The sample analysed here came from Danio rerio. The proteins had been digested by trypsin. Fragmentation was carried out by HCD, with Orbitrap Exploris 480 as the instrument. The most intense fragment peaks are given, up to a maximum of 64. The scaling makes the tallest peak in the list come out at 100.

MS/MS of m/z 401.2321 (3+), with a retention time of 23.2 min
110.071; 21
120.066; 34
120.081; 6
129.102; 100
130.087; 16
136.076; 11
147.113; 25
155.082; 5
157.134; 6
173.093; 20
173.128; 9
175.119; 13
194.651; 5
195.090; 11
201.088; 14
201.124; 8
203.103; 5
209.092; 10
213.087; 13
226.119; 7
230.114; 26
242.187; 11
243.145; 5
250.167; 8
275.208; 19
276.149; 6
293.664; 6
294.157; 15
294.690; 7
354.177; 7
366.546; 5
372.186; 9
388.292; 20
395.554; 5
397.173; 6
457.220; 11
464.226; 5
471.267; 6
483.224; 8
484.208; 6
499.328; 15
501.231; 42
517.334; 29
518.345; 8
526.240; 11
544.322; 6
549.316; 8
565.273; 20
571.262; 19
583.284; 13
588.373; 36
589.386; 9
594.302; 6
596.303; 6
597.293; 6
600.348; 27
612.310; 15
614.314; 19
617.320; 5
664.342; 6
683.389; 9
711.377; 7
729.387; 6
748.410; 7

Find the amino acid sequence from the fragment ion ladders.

The uncharged mass of the precursor at m/z 401.2321 (3+) is 1200.674 Da.

y series, reading in from the C-terminus, initial value water plus a proton (19.018):
y1 147.113: +128.095 = K
y2 275.208: +128.095 = K
y3 388.292: +113.084 = L/I
y4 517.334: +129.042 = E
y5 588.373: +71.039 = A
MH+ minus the last y ion: 613.31 = an unresolved gap

b ladder as read from the N-terminus, with a proton (1.007) as the base:
b2 243.145: +242.138 = a gap that could be E + L/I, or K + N
b3 372.186: +129.041 = E
b4 501.231: +129.045 = E
b5 614.314: +113.083 = L/I

Putting the steps together: (242.138 Da)EELAELKK. This is not a full sequence. Any L could be I.

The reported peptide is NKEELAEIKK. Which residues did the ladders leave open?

- NK: calculated 242.138, observed 242.138
Total: 1200.671 Da calculated, 1200.674 Da from the precursor.

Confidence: high, 99%
Peak labels: {"y1-18": 129.102, "y1-17": 130.087, "y1": 147.113, "y3^2": 194.651, "b2-17": 226.119, "b2": 243.145, "y4-18^2": 250.167, "y2": 275.208, "y5^2": 294.690, "b3-18": 354.177, "b3": 372.186, "y3": 388.292, "parent-17^3": 395.554, "y8-18^2": 471.267, "b4-18": 483.224, "b4-17": 484.208, "y4-18": 499.328, "b4": 501.231, "y4": 517.334, "y9^2": 544.322, "y5": 588.373, "b5-18": 596.303, "b5-17": 597.293, "b5": 614.314}